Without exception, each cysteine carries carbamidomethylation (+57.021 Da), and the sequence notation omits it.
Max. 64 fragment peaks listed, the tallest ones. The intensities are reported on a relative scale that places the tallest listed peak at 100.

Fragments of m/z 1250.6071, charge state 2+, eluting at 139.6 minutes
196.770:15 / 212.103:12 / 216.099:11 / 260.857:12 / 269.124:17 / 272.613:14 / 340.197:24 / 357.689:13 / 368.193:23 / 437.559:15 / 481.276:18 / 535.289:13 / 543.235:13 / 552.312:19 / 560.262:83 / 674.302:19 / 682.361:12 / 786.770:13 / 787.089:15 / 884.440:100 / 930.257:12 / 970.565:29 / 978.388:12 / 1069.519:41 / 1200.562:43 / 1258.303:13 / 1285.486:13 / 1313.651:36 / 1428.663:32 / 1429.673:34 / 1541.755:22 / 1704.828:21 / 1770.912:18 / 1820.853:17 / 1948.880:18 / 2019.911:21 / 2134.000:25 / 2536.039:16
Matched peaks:
560.262	y4
674.302	y5
884.440	y7
1069.519	y9
1200.562	y10
1313.651	y11
1428.663	y12
1541.755	y13
1704.828	y14
1948.880	y16
2019.911	y17
269.124	b3
368.193	b4
481.276	b5
552.312	b6
543.235	y4-NH3
535.289	b6-NH3
340.197	a4
212.103	int(PN)
1429.673	y12 isotope
Matches:
* GPNVLAEDYLDIMGQPINPQCR (confidence 0.99)
Modifications: only the fixed ones; Mass error: +4.4 ppm; Cleavages seen: 13 of 21; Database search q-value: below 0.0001; Protein match: Vacuolar proton pump subunit B (atp6v1ba, A0A8C4F1U3); Location: 133-154; Species: Dicentrarchus labrax; Neutral mass: 2499.200 Da; Residues the ladder does not order: G1-N3, E7-D8, G14-Q15, P16-I17, P19-R22

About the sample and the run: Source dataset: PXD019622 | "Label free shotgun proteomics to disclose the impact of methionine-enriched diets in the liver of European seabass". Species: Dicentrarchus labrax. Sample conditions: material: liver; time: 85 days of feeding. Digestion protease: trypsin. Instrument: Q Exactive.